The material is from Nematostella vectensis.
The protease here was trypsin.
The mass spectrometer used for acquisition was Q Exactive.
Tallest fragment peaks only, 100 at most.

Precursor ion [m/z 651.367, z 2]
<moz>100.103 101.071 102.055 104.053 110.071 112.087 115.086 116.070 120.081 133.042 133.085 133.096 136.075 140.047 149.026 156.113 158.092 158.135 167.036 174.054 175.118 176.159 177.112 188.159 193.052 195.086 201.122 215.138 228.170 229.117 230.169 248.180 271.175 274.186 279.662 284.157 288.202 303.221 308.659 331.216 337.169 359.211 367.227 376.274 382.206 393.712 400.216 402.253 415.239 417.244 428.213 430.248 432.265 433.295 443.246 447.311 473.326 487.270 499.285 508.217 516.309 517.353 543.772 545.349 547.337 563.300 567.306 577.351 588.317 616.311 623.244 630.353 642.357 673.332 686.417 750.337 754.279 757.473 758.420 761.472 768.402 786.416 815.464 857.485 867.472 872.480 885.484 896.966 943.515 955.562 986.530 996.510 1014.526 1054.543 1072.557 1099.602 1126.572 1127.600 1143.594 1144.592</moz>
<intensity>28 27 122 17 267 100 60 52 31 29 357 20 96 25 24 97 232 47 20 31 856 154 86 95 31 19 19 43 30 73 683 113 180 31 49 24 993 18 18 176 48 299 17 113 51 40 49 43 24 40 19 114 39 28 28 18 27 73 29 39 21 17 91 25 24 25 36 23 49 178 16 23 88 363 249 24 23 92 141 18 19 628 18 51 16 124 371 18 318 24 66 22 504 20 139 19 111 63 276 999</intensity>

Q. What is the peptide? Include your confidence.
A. (tmt)-EAGEGLVELR - near certain

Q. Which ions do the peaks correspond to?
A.
102.055: imm E
112.087: imm R-17
158.092: y1-17
175.118: y1
201.122: internal VE-28
229.117: internal VE
230.169: tag ion
271.175: y2-17
288.202: y2
331.216: a1
359.211: b1
400.216: y3-17
402.253: a2
417.244: y3
430.248: b2
487.270: b3
499.285: y4-17
516.309: y4
588.317: a4
616.311: b4
642.357: precursor-18(2+)
673.332: b5
686.417: y6
758.420: a6
768.402: b6-18
786.416: b6
815.464: y7
857.485: a7
867.472: b7-18
872.480: y8
885.484: b7
943.515: y9
986.530: a8
996.510: b8-18
1014.526: b8
1127.600: b9

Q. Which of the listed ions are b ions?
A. b1, b2, b3, b4, b5, b6, b7, b8 and b9.

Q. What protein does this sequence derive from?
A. Prohibitin (NEMVEDRAFT_v1g177481, A7RG85), residues 230 to 239.

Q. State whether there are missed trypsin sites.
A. No missed sites.

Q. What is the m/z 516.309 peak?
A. At m/z 516.309 the ion is y4, which denotes the last 4 residues (VELR), charge 1+.